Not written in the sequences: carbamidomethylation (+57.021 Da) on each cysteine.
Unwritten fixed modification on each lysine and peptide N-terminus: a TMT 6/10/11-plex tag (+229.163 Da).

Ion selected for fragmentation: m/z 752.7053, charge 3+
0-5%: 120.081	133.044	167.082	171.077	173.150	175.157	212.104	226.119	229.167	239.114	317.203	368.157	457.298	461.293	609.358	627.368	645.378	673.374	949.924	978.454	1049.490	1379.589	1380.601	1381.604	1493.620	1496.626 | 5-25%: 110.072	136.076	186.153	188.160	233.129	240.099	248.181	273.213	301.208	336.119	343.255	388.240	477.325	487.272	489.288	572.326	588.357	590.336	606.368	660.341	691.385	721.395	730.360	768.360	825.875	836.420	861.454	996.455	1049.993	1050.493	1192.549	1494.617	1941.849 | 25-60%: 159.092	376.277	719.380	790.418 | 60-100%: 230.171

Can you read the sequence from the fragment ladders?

Precursor (3+) at m/z 752.7053: neutral mass 2255.094 Da.

y ladder, starting at 19.018 for water plus a proton, read from the C-terminus:
y1 376.277: +357.259 = K(+229.16)
y2 477.325: +101.048 = T
y3 606.368: +129.043 = E
y4 721.395: +115.027 = a mass that would fit D
y5 836.420: +115.025 = D
y6 996.455: +160.035 = C(+57.02)
How far from the last y ion to MH+? 1259.65 = an unread stretch

b series, N-terminal end first, starting from the mass of a proton (1.007):
b1 301.208: +300.201 = A with the terminal +229.16
b2 388.240: +87.032 = S
b3 489.288: +101.048 = T
b4 590.336: +101.048 = T
b5 719.380: +129.044 = E
b6 790.418: +71.038 = A
b7 861.454: +71.036 = A

Given the precursor mass, the b ion at 861.454 and the y ion at 996.455 break bonds that are 399.20 apart: an unread stretch

Combined: ASTTEAA[399.20]CD[115.027]ETK. These steps give only the mass of each gap.

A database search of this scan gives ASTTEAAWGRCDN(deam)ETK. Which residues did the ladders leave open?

WGR accounts for the 399.20 gap (calc. 399.202).
N(deam) accounts for the 115.027 gap (calc. 115.027).
Peptide mass: 2255.089 Da (calculated).

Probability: 0.99
Peak identities: 133.04 -> imm(C(cam)) | 159.09 -> imm(W) | 230.17 -> intact tag | 273.21 -> a1 | 301.21 -> b1 | 376.28 -> y1 | 388.24 -> b2 | 461.29 -> a3 | 477.33 -> y2 | 489.29 -> b3 | 572.33 -> b4-H2O | 588.36 -> y3-H2O | 590.34 -> b4 | 606.37 -> y3 | 691.39 -> a5 | 719.38 -> b5 | 721.40 -> y4 | 768.36 -> b12²⁺ | 790.42 -> b6 | 825.88 -> b13²⁺ | 836.42 -> y5 | 861.45 -> b7 | 978.45 -> y15²⁺ | 996.46 -> y6 | 1192.55 -> y8-NH3